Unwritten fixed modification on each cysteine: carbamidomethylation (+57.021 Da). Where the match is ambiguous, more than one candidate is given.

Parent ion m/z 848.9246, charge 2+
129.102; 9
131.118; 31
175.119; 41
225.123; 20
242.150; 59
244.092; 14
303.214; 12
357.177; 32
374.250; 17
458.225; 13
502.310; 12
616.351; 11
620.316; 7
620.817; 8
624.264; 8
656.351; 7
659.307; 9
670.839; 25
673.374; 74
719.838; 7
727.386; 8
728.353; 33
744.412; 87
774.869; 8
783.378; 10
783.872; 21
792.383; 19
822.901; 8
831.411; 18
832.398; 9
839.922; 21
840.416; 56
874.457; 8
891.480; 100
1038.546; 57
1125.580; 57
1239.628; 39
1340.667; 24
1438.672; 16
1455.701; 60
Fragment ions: {"175.119": "y1", "303.214": "y2", "374.250": "y3", "502.310": "y4", "616.351": "y5", "673.374": "y6", "744.412": "y7", "891.480": "y8", "1038.546": "y9", "1125.580": "y10", "1239.628": "y11", "620.316": "y11++", "1340.667": "y12", "670.839": "y12++", "1455.701": "y13", "728.353": "y13++", "792.383": "y14++", "242.150": "b2", "357.177": "b3", "458.225": "b4", "659.307": "b6", "656.351": "y6-NH3", "727.386": "y7-NH3", "874.457": "y8-NH3", "1438.672": "y13-NH3", "719.838": "y13-NH3++", "783.378": "y14-H2O++", "783.872": "y14-NH3++", "225.123": "b2-NH3", "839.922": "precursor-H2O++", "840.416": "precursor-NH3++", "244.092": "int(QD)", "620.817": "y11++ 13C"}
Assignment: LQDTNSFFAGNQAKR 99%
Molecular formula: C73H113N23O24 | Calculated monoisotopic mass: 1695.8329 Da | Precursor mass error: +1.0 ppm | Share of listed intensity explained: 92% | Bonds covered: 14 of 14 | Measured neutral mass: 1695.835 Da

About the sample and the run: The sample: run type: standard. The data were collected using HCD fragmentation. The sample consists of synthetic peptides.